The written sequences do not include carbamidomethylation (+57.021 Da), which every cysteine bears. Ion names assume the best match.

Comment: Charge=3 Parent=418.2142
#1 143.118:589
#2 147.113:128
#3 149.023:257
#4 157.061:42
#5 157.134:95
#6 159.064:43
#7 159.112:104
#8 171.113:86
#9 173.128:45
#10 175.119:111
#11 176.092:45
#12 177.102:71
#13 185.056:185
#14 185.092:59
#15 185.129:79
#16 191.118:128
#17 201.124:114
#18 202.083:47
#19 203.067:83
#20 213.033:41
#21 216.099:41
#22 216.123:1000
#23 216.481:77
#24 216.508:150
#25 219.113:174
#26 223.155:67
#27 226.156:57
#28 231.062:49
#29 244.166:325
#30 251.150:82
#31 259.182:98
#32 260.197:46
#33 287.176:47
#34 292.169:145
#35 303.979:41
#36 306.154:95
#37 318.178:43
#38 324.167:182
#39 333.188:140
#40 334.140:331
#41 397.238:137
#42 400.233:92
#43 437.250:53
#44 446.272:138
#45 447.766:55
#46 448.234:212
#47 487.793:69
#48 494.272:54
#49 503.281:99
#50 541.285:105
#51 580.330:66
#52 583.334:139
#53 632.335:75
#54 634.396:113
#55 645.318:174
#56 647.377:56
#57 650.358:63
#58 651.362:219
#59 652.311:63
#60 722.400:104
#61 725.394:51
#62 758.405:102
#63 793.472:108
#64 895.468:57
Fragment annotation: 292.169: y5^2, 333.188: y3, 583.334: y5, 446.272: y4, 397.238: y7^2, 175.119: y1, 793.472: y7, 503.281: y9-NH3^2, 203.067: a2, 447.766: y8^2, 231.062: b2
Best hit: DDQTPLHISAR
How sure: firm, 99%
Modified residues: none
Molecular formula: C52H85N17O19
Theoretical neutral mass: 1251.6208 Da
From protein: Ankyrin 3 (ANK3, A0AAA9RXF1)
Residues: 498-508
Organism: Bos taurus
Observed mass: 1251.621 Da

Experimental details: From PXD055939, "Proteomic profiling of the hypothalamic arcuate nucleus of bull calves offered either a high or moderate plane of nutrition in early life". The sample analysed here came from Bos taurus. Tissue homogenised with beads, protein extracted and digested with the PreOmics iST kit; peptides in 3% acetonitrile/0.1% formic acid analysed by label-free nanoLC-MS/MS on an M-Class UPLC coupled to a Q Exactive HF-X; MaxQuant/Andromeda search. Recorded for this sample: material: hypothalamic arcuate nucleus. Peptides were produced with trypsin as the protease. The method of fragmentation was HCD.